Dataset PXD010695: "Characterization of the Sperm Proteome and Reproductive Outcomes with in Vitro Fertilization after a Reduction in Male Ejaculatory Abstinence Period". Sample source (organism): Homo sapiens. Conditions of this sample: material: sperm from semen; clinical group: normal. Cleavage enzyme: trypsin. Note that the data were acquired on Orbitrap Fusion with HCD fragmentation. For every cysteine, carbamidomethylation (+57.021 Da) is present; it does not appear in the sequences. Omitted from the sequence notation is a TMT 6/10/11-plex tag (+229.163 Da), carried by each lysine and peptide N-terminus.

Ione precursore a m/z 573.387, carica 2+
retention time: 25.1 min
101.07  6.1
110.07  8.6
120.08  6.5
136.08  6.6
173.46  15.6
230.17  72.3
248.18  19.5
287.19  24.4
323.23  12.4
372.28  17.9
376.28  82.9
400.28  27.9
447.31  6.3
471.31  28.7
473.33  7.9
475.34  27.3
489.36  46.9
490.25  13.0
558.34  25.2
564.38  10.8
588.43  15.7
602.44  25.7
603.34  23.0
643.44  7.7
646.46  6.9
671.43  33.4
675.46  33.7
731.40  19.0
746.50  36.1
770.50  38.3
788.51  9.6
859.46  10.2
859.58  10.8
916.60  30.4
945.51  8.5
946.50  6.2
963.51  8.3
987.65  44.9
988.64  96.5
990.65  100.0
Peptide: GLASLVK
Match probability: 99%
Alternatives: none in contention
PTMs: only the fixed ones
Chemical formula: C47[13C]8H98N10[15N]2O13
Monoisotopic mass: 1144.7585 Da
Cleavages seen: 6 of 6
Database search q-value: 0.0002
Protein match: Serine/threonine kinase-like domain-containing protein STKLD1 (STKLD1, Q8NE28)
Protein positions: 569-575
Order not shown by the fragments: none
Marked peaks: y1 = 376.28, cleaved tag = 230.17, b6 = 770.50, y5 = 746.50, y4 = 675.46, b5 = 671.43, b3 = 471.31, b2 = 400.28, y2 = 475.34, b4 = 558.34, b1 = 287.19, a2 = 372.28, y3 = 588.43, y6 = 859.58, precursor-H2O^2 = 564.38, a5 = 643.44